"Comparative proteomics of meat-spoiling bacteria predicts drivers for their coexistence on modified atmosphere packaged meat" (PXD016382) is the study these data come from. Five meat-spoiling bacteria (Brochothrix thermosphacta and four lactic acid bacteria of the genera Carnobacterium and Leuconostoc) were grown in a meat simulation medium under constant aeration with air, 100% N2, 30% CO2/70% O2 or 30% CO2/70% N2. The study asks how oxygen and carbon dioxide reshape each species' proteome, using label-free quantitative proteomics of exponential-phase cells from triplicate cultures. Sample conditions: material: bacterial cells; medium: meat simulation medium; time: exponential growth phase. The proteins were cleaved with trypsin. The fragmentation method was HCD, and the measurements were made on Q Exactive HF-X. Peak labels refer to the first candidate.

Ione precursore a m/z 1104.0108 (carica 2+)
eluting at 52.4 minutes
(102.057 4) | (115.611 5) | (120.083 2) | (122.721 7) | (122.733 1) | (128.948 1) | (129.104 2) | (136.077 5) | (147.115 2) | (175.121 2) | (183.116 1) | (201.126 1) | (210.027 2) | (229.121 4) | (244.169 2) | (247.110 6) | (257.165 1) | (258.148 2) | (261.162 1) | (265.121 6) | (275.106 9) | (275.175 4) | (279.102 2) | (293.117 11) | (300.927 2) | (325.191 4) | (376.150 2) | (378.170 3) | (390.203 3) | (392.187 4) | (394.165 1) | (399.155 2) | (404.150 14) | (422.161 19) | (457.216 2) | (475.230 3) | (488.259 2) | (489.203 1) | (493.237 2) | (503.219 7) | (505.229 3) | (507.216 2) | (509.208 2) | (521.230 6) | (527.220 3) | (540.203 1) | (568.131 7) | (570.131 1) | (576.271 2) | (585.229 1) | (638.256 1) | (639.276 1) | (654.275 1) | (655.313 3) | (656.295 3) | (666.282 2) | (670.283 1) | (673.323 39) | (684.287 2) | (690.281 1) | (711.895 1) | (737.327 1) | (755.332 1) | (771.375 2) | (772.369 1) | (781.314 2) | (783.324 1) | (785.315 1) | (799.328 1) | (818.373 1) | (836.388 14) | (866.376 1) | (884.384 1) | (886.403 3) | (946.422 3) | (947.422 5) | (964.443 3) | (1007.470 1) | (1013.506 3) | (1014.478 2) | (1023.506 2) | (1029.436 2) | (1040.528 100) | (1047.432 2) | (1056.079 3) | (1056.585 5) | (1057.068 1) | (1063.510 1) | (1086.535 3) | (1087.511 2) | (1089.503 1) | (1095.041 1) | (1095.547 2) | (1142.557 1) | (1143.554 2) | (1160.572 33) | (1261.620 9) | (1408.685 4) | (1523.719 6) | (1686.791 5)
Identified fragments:
- 147.115: y1
- 275.175: y2
- 390.203: y3
- 505.229: y4
- 576.271: y5
- 673.323: y6
- 836.388: y7
- 964.443: y8
- 1063.510: y9
- 1160.572: y10
- 1261.620: y11
- 1408.685: y12
- 1523.719: y13
- 1686.791: y14
- 293.117: b2
- 422.161: b3
- 521.230: b4
- 684.287: b5
- 799.328: b6
- 1047.432: b8
- 129.104: y1-18
- 257.165: y2-18
- 258.148: y2-17
- 655.313: y6-18
- 656.295: y6-17
- 818.373: y7-18
- 947.422: y8-17
- 1142.557: y10-18
- 1143.554: y10-17
- 275.106: b2-18
- 404.150: b3-18
- 503.219: b4-18
- 666.282: b5-18
- 781.314: b6-18
- 1029.436: b8-18
- 102.057: a1
- 265.121: a2
- 394.165: a3
- 493.237: a4
- 201.126: EV-28 internal
- 229.121: EV internal
- 279.102: YD internal
- 325.191: PVQ internal
- 378.170: VYD internal
- 392.187: YEV internal
- 399.155: PADD internal
- 488.259: PVQY internal
- 507.216: EVYD internal
- 527.220: YDFT internal
- 120.083: immonium F
- 136.077: immonium Y
Matches:
#1 EYEVYDFTPVQYPADDQK (almost certain)
PTMs: none
Formula: C101H139N21O35
Monoisotopic mass: 2205.9742 Da
Intensity explained: 58%
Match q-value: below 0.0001